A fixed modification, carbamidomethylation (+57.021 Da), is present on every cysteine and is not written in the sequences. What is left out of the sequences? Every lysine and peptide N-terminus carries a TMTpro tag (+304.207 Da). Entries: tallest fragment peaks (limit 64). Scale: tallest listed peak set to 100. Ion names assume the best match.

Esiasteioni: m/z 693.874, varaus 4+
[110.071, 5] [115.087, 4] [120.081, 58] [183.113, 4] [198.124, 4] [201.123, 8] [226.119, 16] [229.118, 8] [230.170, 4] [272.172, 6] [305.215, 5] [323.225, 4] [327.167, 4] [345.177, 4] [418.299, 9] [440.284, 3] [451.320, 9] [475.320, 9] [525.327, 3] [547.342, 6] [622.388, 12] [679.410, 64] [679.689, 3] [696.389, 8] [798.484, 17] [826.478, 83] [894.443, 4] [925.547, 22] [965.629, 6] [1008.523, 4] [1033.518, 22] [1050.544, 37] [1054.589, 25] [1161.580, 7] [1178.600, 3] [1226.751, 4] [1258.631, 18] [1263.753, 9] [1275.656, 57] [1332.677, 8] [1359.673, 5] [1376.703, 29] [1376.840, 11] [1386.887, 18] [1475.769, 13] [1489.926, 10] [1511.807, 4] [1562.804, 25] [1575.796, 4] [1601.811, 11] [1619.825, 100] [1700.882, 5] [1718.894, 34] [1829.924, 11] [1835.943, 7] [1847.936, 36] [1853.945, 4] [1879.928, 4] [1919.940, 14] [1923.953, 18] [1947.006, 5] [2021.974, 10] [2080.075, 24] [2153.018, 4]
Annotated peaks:
- y2, 272.17
- y4, 525.33
- y6, 696.39
- y9, 1050.54
- y10, 1178.60
- y11, 1275.66
- y12, 1376.70
- y13, 1475.77
- y14, 1562.80
- y15, 1619.83
- y16, 1718.89
- y17, 1847.94
- y18, 1947.01
- b1, 418.30
- b2, 475.32
- b3, 622.39
- b4, 679.41
- b5, 826.48
- b6, 925.55
- b7, 1054.59
- y9-NH3, 1033.52
- y10-NH3, 1161.58
- y11-NH3, 1258.63
- y12-NH3, 1359.67
- y15-H2O, 1601.81
- y16-H2O, 1700.88
- y17-H2O, 1829.92
- a5, 798.48
- int VT-H2O, 183.11
- int PQ-CO, 198.12
- int VT, 201.12
- int PQ, 226.12
- int VE, 229.12
- int TPQ, 327.17
- int GSVT, 345.18
- F immonium, 120.08
- whole tag, 305.22
Peptide candidates: {"LGFGFVEVGSVTPQPQEGNPRPR": "very strong, 99%"}
Mods: only the fixed ones
Calculated monoisotopic mass: 2771.4680 Da
Measured neutral mass: 2771.467 Da

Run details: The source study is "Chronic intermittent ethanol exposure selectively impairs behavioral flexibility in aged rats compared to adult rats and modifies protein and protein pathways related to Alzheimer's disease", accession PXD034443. The sample originates from Rattus norvegicus. Recorded for this sample: material: hippocampus; time: aged (70 weeks old at start); tmt mix: ethanol gavage and water gavage rats; fraction: 13. The protein sample was treated with trypsin for digestion. Acquisition was done on Q Exactive HF.